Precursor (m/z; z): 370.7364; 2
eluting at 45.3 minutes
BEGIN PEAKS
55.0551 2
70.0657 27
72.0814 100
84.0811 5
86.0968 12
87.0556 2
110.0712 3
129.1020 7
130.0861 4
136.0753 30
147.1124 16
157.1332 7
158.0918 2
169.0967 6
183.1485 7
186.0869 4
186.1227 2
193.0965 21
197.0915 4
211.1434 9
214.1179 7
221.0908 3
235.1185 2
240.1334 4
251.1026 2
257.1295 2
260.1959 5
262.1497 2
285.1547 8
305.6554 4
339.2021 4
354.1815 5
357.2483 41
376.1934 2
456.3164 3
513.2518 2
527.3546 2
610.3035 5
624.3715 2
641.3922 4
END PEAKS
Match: VNAVPLK
Estimated confidence: 99%
Lower-ranked matches: -
PTMs: none
Monoisotopic mass: 739.4592 Da
Share of listed intensity explained: 72%
From protein: Guanine nucleotide-binding protein G(I)/G(S)/G(T) subunit beta-3b isoform X1 (gnb3b, A0AC58HXX6)
Species: Danio rerio
Fragment annotation: 147.1124 [y1] | 260.1959 [y2] | 357.2483 [y3] | 456.3164 [y4] | 527.3546 [y5] | 641.3922 [y6] | 214.1179 [b2] | 285.1547 [b3] | 129.1020 [y1-H2O] | 130.0861 [y1-NH3] | 624.3715 [y6-NH3] | 197.0915 [b2-NH3] | 186.1227 [a2] | 158.0918 [int(NA-CO)] | 183.1485 [int(PL-CO)] | 186.0869 [int(NA)] | 211.1434 [int(PL)] | 70.0657 [immonium P] | 72.0814 [immonium V] | 84.0811 [immonium K-NH3] | 86.0968 [immonium L/I] | 87.0556 [immonium N]

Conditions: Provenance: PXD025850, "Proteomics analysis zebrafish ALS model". Sample from Danio rerio. The sample: material: whole larvae; time: 6 days post fertilization. Digestion of the proteins employed trypsin. The mass spectrometer was Q Exactive.